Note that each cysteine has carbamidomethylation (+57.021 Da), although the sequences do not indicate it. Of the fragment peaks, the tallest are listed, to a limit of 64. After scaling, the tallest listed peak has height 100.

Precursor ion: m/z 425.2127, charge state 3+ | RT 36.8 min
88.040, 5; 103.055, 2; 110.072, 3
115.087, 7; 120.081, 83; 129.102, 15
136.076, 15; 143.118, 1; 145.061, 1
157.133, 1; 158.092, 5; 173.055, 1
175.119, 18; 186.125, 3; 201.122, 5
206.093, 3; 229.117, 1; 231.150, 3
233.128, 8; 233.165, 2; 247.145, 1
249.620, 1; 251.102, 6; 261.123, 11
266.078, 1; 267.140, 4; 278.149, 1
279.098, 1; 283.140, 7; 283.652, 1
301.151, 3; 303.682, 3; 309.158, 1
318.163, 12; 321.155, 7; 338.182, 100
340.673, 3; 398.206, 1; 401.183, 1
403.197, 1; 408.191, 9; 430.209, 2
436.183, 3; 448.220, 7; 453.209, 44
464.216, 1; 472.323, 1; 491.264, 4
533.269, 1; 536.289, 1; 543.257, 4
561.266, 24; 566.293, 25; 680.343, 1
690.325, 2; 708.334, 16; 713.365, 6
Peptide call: DGKPYFIDYR, about even or DGKPYFLDYR, about even
The I/L forms fit the peaks equally well.
Fragment assignments for the leading candidate: 338.18 = y2, 120.08 = imm F, 453.21 = y3, 566.29 = y4, 561.27 = b5, 175.12 = y1, 708.33 = b6, 136.08 = imm Y, 261.12 = internal PY, 408.19 = internal PYF, 233.13 = internal PY-CO, 321.16 = y2-NH3, 283.14 = b3-H2O, 251.10 = internal DY-CO, 713.37 = y5, 88.04 = a1, 201.12 = internal ID-CO, 158.09 = y1-NH3, 543.26 = b5-H2O, 186.13 = internal GK, 301.15 = b3, 436.18 = y3-NH3, 690.33 = b6-H2O, 680.34 = a6, 279.10 = internal DY, 145.06 = a2, 283.65 = y4++, 173.06 = b2, 533.27 = a5, 229.12 = internal ID, 398.21 = b4, 536.29 = internal KPYF

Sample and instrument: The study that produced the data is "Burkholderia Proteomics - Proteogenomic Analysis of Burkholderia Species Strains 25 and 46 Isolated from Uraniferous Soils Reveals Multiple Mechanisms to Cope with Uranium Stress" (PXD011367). Sample origin: Burkholderia sp. H5.7(2011). Recorded for this sample: strain: SRS-46; genome: SAMN08567954; material: cells; treatment: uranyl nitrate; dose: 1000 µM uranium; time: 1 day; medium: 4 M medium with 0.04% yeast extract. Enzymatic digestion was performed using trypsin. The peptides were measured on Q Exactive.